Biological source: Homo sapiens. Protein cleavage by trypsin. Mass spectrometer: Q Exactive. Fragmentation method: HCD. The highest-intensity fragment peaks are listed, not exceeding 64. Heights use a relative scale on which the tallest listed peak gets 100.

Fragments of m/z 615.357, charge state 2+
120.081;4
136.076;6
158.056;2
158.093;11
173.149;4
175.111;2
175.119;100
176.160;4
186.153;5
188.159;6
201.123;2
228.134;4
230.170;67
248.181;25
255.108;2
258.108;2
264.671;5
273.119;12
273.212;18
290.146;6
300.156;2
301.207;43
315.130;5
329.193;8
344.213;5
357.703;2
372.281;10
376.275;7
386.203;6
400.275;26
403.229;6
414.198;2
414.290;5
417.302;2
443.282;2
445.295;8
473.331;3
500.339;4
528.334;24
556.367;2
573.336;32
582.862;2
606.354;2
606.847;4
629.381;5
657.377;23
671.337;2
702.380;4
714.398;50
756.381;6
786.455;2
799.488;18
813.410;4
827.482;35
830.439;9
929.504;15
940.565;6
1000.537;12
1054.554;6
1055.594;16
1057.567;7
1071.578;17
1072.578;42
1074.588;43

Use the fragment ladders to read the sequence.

From precursor m/z 615.357 and charge 2+, the neutral mass comes to 1228.699 Da.

y series (read from the C-terminus; start 19.018, water plus a proton):
y1 175.119: +156.101 = R
y2 290.146: +115.027 = D
y3 403.229: +113.083 = L/I
y5 573.336: +170.107 = maybe A + V, or G + L/I; order not shown
y6 702.380: +129.044 = E
y7 830.439: +128.059 = Q
y8 929.504: +99.065 = V
Between the last y ion and the whole peptide (MH+): 300.20 = A with the terminal +229.16

Start at 1.007 (a proton) and follow the b series from the N-terminus:
b1 301.207: +300.200 = A with the terminal +229.16
b2 400.275: +99.068 = V
b3 528.334: +128.059 = Q
b4 657.377: +129.043 = E
b5 714.398: +57.021 = G
b6 827.482: +113.084 = L/I
b7 940.565: +113.083 = L/I
b8 1055.594: +115.029 = D
Last b ion to MH+ minus water: 156.10 = R

The matched peptide reads (+229.16)-AVQEGLIDR and has a calculated mass of 1228.698 Da. The ladders do not distinguish L from I.

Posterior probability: 0.99
Peak identities: 175.119 is y1 | 230.170 is intact tag | 714.398 is b5 | 301.207 is b1 | 827.482 is b6 | 573.336 is y5 | 400.275 is b2 | 528.334 is b3 | 657.377 is b4 | 273.212 is a1 | 799.488 is a6 | 1055.594 is b8 | 929.504 is y8 | 273.119 is y2-NH3 | 158.093 is y1-NH3 | 372.281 is a2 | 830.439 is y7 | 386.203 is y3-NH3 | 290.146 is y2 | 403.229 is y3 | 940.565 is b7 | 629.381 is a4 | 315.130 is internal-QEG | 813.410 is y7-NH3 | 702.380 is y6 | 606.847 is prec-NH3 2+ | 228.134 is internal-VQ | 500.339 is a3 | 300.156 is internal-EGL | 606.354 is prec-H2O 2+ | 258.108 is internal-QE | 414.198 is internal-VQEG